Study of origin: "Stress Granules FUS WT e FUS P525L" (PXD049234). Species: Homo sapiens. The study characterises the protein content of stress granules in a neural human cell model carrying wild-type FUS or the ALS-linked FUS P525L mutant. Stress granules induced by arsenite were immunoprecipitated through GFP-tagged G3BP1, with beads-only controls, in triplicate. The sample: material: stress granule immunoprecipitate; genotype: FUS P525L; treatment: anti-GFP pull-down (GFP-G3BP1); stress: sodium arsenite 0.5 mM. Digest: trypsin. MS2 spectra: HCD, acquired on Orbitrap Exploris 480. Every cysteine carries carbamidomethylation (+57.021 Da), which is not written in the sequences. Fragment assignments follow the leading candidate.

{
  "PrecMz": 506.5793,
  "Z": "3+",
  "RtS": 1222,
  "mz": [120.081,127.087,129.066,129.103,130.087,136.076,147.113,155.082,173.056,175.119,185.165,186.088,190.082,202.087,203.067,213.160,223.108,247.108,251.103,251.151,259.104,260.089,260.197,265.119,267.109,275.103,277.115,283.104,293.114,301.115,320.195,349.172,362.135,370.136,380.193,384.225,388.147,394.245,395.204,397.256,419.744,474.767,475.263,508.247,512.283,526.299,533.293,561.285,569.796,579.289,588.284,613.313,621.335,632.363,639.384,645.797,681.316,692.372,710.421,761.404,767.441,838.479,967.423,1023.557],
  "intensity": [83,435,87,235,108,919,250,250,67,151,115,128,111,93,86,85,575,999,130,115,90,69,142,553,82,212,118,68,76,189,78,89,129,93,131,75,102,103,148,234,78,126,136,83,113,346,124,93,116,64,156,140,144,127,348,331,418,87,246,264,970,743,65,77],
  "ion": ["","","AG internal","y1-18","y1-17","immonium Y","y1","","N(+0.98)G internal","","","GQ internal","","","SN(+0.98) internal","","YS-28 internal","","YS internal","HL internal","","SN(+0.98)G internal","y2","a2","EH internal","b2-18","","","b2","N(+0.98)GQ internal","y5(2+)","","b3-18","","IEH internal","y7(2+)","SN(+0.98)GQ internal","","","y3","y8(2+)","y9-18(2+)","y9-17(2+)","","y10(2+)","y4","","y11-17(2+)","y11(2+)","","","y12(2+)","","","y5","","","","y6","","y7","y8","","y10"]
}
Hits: {"EYSN(+0.98)GQAGAIEHLK": "high"}
Chemical formula: C65H100N18O24
Mass error: +0.2 ppm
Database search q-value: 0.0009
Species: Homo sapiens
Measured neutral mass: 1516.716 Da
Residues the ladder does not order: E1-Y2, G5-Q6